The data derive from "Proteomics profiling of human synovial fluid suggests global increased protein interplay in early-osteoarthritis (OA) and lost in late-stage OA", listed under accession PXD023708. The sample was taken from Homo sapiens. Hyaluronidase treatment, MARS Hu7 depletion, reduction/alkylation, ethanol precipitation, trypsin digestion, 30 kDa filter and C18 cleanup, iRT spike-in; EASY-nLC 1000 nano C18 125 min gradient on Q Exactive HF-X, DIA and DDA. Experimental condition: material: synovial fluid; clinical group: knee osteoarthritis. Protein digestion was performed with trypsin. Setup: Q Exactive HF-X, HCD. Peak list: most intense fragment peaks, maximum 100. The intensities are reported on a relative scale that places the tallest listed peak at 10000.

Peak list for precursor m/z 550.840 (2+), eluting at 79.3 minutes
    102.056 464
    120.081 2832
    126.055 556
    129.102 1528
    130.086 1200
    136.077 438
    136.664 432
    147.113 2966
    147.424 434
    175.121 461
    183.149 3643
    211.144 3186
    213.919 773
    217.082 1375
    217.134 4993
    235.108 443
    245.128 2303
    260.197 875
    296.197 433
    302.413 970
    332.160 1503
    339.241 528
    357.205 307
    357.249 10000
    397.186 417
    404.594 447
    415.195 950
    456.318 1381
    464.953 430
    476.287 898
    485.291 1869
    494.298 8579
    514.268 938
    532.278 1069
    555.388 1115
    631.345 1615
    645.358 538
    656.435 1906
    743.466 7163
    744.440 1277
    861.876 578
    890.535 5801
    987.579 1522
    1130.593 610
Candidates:
1) LPFSTVVPLK	0.99
Modifications: none
Monoisotopic mass: 1099.6641 Da
Share of listed intensity explained: 84%
Neutral mass: 1099.665 Da
Residues whose order the peaks leave open: none
Annotation: 120.081 (imm F) | 129.102 (y1-H2O) | 130.086 (y1-NH3) | 147.113 (y1) | 183.149 (a2) | 211.144 (b2) | 217.134 (PF-CO internal) | 235.108 (FS internal) | 245.128 (PF internal) | 260.197 (y2) | 296.197 (VVP internal) | 332.160 (PFS internal) | 339.241 (y3-H2O) | 357.249 (y3) | 456.318 (y4) | 485.291 (y9-H2O^2) | 494.298 (y9^2) | 532.278 (PFSTV internal) | 555.388 (y5) | 631.345 (PFSTVV internal) | 645.358 (b6) | 656.435 (y6) | 743.466 (y7) | 890.535 (y8) | 987.579 (y9)